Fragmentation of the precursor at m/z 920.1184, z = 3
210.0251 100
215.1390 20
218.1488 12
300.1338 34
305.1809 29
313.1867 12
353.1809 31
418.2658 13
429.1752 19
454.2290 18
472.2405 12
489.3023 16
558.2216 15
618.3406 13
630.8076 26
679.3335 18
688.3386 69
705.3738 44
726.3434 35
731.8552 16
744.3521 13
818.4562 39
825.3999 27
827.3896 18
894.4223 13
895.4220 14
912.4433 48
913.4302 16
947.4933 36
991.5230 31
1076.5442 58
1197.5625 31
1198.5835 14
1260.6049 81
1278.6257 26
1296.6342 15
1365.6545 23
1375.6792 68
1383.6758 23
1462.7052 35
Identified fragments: 218.1488 y2+ +AK | 305.1809 y3+ +S | 418.2658 y4+ +L | 489.3023 y5+ +A | 618.3406 y6+ +E | 705.3738 y7+ +S | 818.4562 y8+ +L | 947.4933 y9+ +E | 1076.5442 y10+ +E | 1278.6257 y11+ +W[+15.9949] | 1375.6792 y12+ +P | 688.3386 y12++ | 1462.7052 y13+ +S | 731.8552 y13++ | 472.2405 b4+ | 1197.5625 b11+ | 1296.6342 b12+ +V | 1383.6758 b13+ +S | 1260.6049 y11-H2O+ | 630.8076 y11-H2O++ | 679.3335 y12-H2O++ | 353.1809 b3-H2O+ | 454.2290 b4-H2O+ | 1365.6545 b13-H2O+ | 215.1390 a2+ | 300.1338 int(PW[+15.9949]) | 429.1752 int(PW[+15.9949]E) | 558.2216 int(PW[+15.9949]EE)
Peptide candidates:
1) ELQTPAKENGEVSPW[+15.9949]EELSEALSAK	0.70
2) ELQTPAKENGEVSP[+15.9949]WEELSEALSAK	0.05
Observed mass: 2757.333 Da

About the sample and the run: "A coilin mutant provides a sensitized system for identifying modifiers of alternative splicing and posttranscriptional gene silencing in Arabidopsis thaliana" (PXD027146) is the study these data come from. Source organism: Arabidopsis thaliana. Experimental condition: strain: Col-0; material: seedlings; time: 2 weeks old. Digestion of the proteins employed trypsin. The instrument was Q Exactive, and the fragmentation method was HCD.